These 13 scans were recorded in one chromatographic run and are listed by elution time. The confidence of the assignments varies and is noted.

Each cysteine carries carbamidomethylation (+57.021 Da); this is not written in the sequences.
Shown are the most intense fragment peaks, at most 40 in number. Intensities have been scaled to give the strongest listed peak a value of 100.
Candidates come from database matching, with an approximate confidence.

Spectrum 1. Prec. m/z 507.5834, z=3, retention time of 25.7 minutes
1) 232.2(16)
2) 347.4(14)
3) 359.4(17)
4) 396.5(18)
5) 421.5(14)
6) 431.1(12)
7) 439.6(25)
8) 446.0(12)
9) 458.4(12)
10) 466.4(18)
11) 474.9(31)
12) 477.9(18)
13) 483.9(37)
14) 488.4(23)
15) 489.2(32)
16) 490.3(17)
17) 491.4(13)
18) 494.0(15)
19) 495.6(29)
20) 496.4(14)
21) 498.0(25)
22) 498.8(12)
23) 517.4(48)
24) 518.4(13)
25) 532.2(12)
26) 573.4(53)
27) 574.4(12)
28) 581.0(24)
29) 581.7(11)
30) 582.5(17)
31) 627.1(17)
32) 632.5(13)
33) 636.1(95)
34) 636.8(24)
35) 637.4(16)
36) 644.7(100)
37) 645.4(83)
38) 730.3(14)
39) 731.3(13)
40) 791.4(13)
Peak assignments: y3 (347.4), y5 (517.4), y10 2+ (581.0), y11 2+ (644.7), y12 3+ (483.9), b2 (232.2), b4 (489.2), b7 2+ (446.0), y5 isotope (518.4)
Putative IDs:
* ACQEYHTLGIATR with an M+1 precursor: almost certain

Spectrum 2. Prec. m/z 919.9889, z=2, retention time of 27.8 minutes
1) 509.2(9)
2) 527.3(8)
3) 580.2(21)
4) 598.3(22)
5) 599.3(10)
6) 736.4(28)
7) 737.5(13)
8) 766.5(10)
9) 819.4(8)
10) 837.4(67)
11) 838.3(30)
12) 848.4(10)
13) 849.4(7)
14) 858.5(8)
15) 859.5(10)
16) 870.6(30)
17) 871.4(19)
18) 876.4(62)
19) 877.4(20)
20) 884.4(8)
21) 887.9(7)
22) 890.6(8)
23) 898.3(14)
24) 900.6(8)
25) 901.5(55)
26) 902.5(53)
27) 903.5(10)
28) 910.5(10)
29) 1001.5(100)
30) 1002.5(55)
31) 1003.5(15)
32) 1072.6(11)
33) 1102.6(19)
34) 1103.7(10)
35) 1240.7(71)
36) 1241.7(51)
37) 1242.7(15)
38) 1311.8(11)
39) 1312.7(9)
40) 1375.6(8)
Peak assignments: y8 (736.4), y11 (1001.5), y12 (1072.6), y14 (1240.7), y15 (1311.8), b8 (527.3), b9 (598.3), b11 (766.5), b12 (837.4), b15 (1102.6), b8-H2O (509.2), b9-H2O (580.2), b12-H2O (819.4), b18-H2O (1375.6), precursor-H2O 2+ (910.5), b9 isotope (599.3), y8 isotope (737.5), b12 isotope (838.3), y11 isotope (1002.5), b15 isotope (1103.7), y14 isotope (1241.7), y15 isotope (1312.7)
Putative IDs:
* GAAAAGGAAPAAPPAPPPAAAGR with an M+1 precursor: highly likely

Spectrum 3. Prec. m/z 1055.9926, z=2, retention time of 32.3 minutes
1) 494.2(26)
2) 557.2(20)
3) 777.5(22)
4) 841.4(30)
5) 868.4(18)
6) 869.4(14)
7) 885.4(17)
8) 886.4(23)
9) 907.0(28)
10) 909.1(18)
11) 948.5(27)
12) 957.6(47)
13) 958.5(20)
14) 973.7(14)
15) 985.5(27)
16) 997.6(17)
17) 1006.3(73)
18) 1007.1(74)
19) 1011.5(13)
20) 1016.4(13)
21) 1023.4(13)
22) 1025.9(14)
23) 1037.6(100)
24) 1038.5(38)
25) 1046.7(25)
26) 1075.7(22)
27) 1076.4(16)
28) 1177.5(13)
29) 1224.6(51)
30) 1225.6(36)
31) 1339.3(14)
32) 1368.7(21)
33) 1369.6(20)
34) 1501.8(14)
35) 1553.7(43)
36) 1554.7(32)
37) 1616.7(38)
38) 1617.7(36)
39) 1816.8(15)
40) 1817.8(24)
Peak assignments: y4 (494.2), y7 (885.4), y10 (1224.6), y12 (1368.7), y15 (1553.7), y15 2+ (777.5), y18 2+ (907.0), y19 2+ (957.6), y20 2+ (1006.3), b6 (557.2), b11 (886.4), b16 (1501.8), b17 (1616.7), b19 (1816.8), b19 2+ (909.1), y19-H2O 2+ (948.5), b11-H2O or y7-NH3 (868.4), precursor-H2O 2+ (1046.7), y12 isotope (1369.6), y15 isotope (1554.7), b17 isotope (1617.7)
Putative IDs:
* VPTGSDGGAGSPNKFEDAEFK with an M+1 precursor: almost certain

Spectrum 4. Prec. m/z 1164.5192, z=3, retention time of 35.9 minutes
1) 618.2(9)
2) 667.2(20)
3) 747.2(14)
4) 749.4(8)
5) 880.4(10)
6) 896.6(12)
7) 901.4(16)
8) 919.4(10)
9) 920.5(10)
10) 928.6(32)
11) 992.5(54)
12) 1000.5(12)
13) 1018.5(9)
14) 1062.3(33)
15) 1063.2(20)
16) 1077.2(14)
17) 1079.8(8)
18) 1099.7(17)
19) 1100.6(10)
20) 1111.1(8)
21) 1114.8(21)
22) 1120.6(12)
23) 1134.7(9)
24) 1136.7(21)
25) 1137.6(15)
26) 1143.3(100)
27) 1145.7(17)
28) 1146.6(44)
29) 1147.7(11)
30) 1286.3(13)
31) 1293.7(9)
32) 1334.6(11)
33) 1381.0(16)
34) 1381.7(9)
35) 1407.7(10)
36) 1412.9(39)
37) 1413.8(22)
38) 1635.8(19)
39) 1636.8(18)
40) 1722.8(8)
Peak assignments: y10 (1134.7), y12 (1334.6), y17 2+ (928.6), y20 2+ (1099.7), y26 2+ (1412.9), b7 (667.2), b13 (1293.7), b16 (1635.8), b17 (1722.8), b22 2+ (1114.8), b25 2+ (1286.3), y17-H2O 2+ (919.4), b18-H2O 2+ (901.4), b16 isotope (1636.8)
Putative IDs:
* SNAAGEHPDVVTDINDSPEAHAEVDEM[Oxidation]AQAQAR with an M+1 precursor: highly likely

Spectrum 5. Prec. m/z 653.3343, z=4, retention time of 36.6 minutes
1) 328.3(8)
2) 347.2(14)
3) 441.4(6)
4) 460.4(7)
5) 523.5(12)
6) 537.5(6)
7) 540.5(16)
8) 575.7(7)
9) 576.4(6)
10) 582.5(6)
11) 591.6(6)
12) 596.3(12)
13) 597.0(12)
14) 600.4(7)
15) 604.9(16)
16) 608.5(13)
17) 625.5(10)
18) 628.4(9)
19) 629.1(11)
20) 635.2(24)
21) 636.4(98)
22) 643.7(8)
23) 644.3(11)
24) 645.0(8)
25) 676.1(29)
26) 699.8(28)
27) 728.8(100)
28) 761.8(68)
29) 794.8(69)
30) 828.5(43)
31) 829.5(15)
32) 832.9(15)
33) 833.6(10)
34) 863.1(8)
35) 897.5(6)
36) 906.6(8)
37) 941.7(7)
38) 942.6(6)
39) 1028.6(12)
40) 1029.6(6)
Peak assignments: y9 (897.5), y16 2+ (863.1), y16 3+ (575.7), y17 2+ (906.6), y17 3+ (604.9), y20 3+ (676.1), y22 3+ (728.8), y23 3+ (761.8), y24 3+ (794.8), y25 3+ (832.9), b3 (328.3), y6-H2O (636.4), y18 3+ or a7 (628.4)
Putative IDs:
* LDVVSAAAASPEHDHLVAGDTAGHLR with an M+1 precursor: about even

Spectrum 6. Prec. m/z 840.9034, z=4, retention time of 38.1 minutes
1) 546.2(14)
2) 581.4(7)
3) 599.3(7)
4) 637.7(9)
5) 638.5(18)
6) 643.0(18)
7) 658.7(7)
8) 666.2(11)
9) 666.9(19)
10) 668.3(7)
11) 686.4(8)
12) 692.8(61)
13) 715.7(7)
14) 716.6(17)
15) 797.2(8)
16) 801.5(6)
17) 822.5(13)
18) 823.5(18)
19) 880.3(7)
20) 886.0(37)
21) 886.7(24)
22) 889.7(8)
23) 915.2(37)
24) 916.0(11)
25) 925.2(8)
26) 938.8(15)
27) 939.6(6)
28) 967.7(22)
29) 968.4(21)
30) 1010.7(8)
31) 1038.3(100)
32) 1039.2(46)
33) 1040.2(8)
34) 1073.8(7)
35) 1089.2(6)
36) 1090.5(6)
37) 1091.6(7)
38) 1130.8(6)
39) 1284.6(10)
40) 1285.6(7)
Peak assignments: y10 (1091.6), y17 2+ (925.2), y19 2+ (1038.3), y19 3+ (692.8), y20 2+ (1073.8), y21 2+ (1130.8), y26 3+ (886.0), y27 3+ (915.2), y29 3+ (967.7), b7 (546.2), b10 (801.5), b16 (1284.6), b16 2+ (643.0), b8-H2O (599.3), b9-H2O or y19-H2O 3+ (686.4), y28 3+ or b22-H2O 2+ (938.8), b16 isotope (1285.6)
Putative IDs:
* ASGDGASASPGLGANAPEATPDHVHDNSVSTISLR with an M+2 precursor: highly likely

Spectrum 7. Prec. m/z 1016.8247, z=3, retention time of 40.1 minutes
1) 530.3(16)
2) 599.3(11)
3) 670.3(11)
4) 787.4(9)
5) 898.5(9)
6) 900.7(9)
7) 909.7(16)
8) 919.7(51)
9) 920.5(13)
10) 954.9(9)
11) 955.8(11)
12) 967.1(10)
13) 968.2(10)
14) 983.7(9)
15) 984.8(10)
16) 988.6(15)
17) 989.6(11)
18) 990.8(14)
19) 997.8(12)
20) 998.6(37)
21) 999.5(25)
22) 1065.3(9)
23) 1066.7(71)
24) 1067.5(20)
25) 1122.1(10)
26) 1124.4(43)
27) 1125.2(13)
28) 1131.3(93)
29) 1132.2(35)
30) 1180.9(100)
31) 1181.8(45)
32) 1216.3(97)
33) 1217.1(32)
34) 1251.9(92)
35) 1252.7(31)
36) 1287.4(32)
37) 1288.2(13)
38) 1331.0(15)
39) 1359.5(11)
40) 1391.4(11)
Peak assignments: y20 2+ (1066.7), y21 2+ (1131.3), y22 2+ (1180.9), y23 2+ (1216.3), y24 2+ (1251.9), y25 2+ (1287.4), y26 2+ (1331.0), y27 2+ (1359.5), b10 (787.4), y21-H2O 2+ (1122.1), b8-H2O (599.3), b9-H2O (670.3), b11-H2O (898.5)
Putative IDs:
* ATASGSAAAVEPAAASTSETVLEEEPKEESK with an M+1 precursor: highly likely

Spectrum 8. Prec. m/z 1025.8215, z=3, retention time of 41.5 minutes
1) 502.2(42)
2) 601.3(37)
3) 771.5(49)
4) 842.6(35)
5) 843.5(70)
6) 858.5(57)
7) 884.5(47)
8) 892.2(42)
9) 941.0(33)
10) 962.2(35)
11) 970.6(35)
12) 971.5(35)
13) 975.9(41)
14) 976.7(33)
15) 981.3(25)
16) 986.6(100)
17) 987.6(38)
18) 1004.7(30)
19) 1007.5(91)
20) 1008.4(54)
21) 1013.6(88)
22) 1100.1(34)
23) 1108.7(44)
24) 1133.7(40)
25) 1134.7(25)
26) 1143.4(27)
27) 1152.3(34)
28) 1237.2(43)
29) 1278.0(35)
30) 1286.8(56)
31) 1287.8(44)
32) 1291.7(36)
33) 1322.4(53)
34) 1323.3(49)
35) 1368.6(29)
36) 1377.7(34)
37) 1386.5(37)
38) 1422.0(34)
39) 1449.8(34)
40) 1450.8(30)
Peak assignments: y6 (502.2), y7 (601.3), y9 (771.5), y10 (858.5), y12 (986.6), y13 (1133.7), y15 (1291.7), y17 (1449.8), b16 (1368.6), b22 2+ (892.2), b27 2+ (1108.7), b28 2+ (1152.3), b30 2+ (1237.2), b31 2+ (1286.8), b32 2+ (1322.4), b34 2+ (1386.5), b35 2+ (1422.0), b28-H2O 2+ or b28-NH3 2+ (1143.4), y12 isotope (987.6), y13 isotope (1134.7), y17 isotope (1450.8)
Putative IDs:
* SHVMENSGGAGGAAAAGAGAGTGTFGASGLVAGAAGR with an M+2 precursor: more likely than not
* SHVMEN[Deamidated]SGGAGGAAAAGAGAGTGTFGASGLVAGAAGR with an M+1 precursor: less likely

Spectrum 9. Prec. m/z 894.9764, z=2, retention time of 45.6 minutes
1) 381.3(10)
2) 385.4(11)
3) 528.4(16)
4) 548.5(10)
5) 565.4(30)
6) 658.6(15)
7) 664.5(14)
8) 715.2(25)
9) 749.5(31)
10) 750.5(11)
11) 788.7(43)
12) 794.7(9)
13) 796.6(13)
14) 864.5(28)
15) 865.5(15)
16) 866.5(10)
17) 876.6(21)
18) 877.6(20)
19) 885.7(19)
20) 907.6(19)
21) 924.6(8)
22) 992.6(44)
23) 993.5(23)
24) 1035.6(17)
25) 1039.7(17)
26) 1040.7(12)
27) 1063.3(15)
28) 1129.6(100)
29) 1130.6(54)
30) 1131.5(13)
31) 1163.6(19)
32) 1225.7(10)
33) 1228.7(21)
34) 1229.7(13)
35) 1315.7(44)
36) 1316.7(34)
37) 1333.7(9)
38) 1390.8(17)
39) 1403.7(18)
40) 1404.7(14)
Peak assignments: y3 (385.4), y4 (548.5), y6 (749.5), y7 (864.5), y8 (992.6), y9 (1129.6), y9 2+ (565.4), y10 (1228.7), y11 (1315.7), y11 2+ (658.6), y12 2+ (715.2), y13 2+ (788.7), b7 (796.6), b8 (924.6), b9 (1039.7), b12 (1403.7), b8-NH3 (907.6), precursor-H2O 2+ (885.7), y6 isotope (750.5), y7 isotope (865.5), y8 isotope (993.5), b9 isotope (1040.7), y9 isotope (1130.6), y10 isotope (1229.7), y11 isotope (1316.7), b12 isotope (1404.7)
Putative IDs:
* VLFISVHQDSNYPLR with an M+1 precursor: almost certain

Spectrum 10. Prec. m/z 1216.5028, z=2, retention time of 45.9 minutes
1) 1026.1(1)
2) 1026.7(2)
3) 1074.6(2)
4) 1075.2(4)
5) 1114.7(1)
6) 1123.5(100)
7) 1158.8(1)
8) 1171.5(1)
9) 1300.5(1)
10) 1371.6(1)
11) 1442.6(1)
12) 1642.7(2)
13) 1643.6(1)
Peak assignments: y9 (1171.5), y10 (1300.5), y19 2+ (1074.6)
Putative IDs:
* DAPPPPVDAEAAEEEDDEYEDK with an M+1 precursor: highly likely

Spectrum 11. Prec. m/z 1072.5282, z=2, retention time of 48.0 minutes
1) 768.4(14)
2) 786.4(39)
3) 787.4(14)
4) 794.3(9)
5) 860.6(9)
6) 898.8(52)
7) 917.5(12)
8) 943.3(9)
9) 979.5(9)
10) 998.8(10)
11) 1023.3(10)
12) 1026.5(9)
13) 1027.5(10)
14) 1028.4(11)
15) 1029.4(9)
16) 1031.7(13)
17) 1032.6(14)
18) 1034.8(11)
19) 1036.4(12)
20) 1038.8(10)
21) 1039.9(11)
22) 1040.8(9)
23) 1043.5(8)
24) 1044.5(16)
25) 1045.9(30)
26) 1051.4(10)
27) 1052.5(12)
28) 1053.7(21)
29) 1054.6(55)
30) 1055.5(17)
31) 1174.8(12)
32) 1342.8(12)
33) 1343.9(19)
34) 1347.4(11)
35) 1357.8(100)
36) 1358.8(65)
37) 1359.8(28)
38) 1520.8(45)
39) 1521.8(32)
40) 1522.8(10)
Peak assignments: y8 (917.5), y9 (1032.6), y12 (1357.8), y13 (1520.8), y15 2+ (860.6), b6 (786.4), b6-H2O (768.4), b6 isotope (787.4), y12 isotope (1358.8), y13 isotope (1521.8)
Putative IDs:
* MYEAKYPEVDDVVMVQVK with an M+1 precursor: highly likely

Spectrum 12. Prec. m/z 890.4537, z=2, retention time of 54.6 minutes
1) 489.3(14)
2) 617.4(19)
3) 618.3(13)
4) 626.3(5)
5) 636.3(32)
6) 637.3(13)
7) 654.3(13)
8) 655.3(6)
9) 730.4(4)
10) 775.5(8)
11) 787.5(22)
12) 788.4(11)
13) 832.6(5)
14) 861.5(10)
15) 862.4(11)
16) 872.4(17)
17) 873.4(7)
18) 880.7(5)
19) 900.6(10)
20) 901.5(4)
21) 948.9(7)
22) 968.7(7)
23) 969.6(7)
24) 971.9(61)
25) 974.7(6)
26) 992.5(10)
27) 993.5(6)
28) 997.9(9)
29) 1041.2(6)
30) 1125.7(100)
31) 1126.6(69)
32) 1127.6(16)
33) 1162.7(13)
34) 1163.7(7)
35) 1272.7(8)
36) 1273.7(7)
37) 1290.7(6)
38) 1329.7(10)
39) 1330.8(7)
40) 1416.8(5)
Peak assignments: y4 (617.4), y5 (730.4), y6 (787.5), y7 (900.6), y9 (1125.7), y11 (1329.7), y12 (1416.8), b7 (654.3), b10 (992.5), b12 (1162.7), b13 (1290.7), b7-H2O (636.3), b9-H2O (861.5), b9-NH3 (862.4), a7 (626.3), y3 or b6-H2O (489.3), b7-H2O isotope (637.3), b7 isotope (655.3), y6 isotope (788.4), y7 isotope (901.5), b10 isotope (993.5), y9 isotope (1126.6), b12 isotope (1163.7), y11 isotope (1330.8)
Putative IDs:
* TGGFSGFPQLGIQWQR with an M+1 precursor: almost certain

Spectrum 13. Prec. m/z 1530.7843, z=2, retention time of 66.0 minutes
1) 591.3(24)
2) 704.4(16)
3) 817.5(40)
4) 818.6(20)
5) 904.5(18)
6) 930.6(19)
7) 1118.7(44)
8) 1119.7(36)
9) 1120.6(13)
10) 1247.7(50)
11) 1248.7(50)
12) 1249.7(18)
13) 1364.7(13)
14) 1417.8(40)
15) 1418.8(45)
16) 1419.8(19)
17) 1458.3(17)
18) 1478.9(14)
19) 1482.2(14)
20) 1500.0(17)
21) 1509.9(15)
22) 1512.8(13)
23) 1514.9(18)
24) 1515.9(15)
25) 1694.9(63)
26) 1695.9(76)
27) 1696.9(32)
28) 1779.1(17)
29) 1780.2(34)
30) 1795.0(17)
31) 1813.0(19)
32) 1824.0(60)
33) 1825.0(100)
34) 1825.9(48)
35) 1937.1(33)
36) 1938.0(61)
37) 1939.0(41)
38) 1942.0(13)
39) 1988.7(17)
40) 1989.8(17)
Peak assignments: y5 (591.3), y6 (704.4), y7 (817.5), y8 (930.6), y10 (1118.7), y11 (1247.7), y13 (1417.8), y15 (1695.9), y16 (1825.0), y17 (1938.0), b13 (1364.7), b17 (1813.0), b18 (1942.0), y14-H2O (1514.9), b9-H2O (904.5), b14-H2O (1509.9), b17-H2O (1795.0), y7 isotope (818.6), y10 isotope (1119.7), y14-H2O isotope (1515.9), y15 isotope (1696.9), y16 isotope (1825.9), y17 isotope (1939.0)
Putative IDs:
* SIAEMGAYVSLLEYN[Deamidated]GIEGMILLSELSR with an M+1 precursor: highly likely

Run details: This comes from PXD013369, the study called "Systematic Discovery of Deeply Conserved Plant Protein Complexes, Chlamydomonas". Species sampled: Chlamydomonas reinhardtii. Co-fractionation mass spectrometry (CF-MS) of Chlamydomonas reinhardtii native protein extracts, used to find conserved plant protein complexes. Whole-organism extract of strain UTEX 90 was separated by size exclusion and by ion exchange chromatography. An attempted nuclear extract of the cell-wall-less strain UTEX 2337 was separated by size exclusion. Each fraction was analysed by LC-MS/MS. The digestion used trypsin. Acquired with CID fragmentation. MS2 resolution: low (0.5 m/z tolerance).